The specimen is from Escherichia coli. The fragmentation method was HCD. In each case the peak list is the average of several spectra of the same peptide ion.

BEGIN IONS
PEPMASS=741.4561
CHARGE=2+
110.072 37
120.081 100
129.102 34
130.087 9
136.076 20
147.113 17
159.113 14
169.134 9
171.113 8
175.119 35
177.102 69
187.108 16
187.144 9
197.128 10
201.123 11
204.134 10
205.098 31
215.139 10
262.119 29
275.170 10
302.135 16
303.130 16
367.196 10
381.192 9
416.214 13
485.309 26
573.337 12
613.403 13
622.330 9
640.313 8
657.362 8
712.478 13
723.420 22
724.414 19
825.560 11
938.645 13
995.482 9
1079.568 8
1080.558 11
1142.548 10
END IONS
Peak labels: 129.102 = y1-H2O, 130.087 = y1-NH3, 147.113 = y1, 187.108 = y2-NH3, 204.134 = y2, 275.170 = y3, 303.130 = b3, 416.214 = b4, 485.309 = y5, 613.403 = y6, 657.362 = b6, 712.478 = y7, 825.560 = y8, 938.645 = y9
Ranking:
1) SSQLQLLVKPIAGK [0.99]
Modified residues: none; Chemical formula: C67H120N18O19; Calculated monoisotopic mass: 1480.8977 Da; Intensity explained: 28%; Protein: Protein YdgA (ydgA, P77804); Protein positions: 66-79; Protein's organism: Escherichia coli